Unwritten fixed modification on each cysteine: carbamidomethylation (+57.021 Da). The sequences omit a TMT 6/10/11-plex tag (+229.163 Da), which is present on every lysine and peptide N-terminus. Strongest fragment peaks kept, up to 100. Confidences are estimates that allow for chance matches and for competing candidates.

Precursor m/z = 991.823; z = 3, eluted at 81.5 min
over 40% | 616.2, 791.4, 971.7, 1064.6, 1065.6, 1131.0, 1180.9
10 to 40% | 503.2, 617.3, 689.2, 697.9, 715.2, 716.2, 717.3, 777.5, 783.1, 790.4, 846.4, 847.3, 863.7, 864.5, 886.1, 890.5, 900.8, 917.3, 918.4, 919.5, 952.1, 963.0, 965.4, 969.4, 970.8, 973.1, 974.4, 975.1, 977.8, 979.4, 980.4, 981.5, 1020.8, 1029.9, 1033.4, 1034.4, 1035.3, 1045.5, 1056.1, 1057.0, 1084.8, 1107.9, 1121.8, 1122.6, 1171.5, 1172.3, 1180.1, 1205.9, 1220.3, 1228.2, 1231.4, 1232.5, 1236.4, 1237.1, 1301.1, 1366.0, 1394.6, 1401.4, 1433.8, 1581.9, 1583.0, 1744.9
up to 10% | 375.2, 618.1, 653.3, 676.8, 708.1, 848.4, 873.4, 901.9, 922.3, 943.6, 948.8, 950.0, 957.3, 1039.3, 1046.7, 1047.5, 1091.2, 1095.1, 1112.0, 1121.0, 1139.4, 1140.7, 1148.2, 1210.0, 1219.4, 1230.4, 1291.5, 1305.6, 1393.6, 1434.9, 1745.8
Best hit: VCTVTGWGNTQFYGQQAMVLQEAR
Estimated confidence: very strong, 99%
PTMs: only the fixed ones
Calculated mass: 2972.4476 Da
Share of listed intensity explained: 24%
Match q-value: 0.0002
Source protein: Serine protease hepsin (Hpn, O35453)
Taxon: Mus musculus
Residues whose order the peaks leave open: V1-V4, G6-W7, G8-T10, E22-R24
Annotation: 375.2 y3; 503.2 y4; 616.2 y5; 689.2 b4; 715.2 y6; 716.2 y6 M+1; 790.4 b5; 846.4 y7; 900.8 b14^2+; 917.3 y8; 918.4 y8 M+1; 970.8 y17^2+; 1033.4 b7; 1045.5 y9; 1064.6 b17^2+; 1230.4 y11; 1305.6 b10; 1393.6 y12; 1433.8 b11; 1434.9 b11 M+1

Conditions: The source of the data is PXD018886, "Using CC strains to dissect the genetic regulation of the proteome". Sample source (organism): Mus musculus. Liver proteomes from male and female mice of 58 Collaborative Cross inbred strains were profiled to study genetic and sex regulation of protein abundance and map protein QTLs. Samples were multiplexed in twelve TMT11plex sets with a pooled reference channel, each fractionated before LC-MS/MS. Digestion was done with trypsin. Peptides were fragmented with CID and the spectra were recorded on Orbitrap Fusion Lumos. The fragment scans are low resolution (about ±0.5 m/z).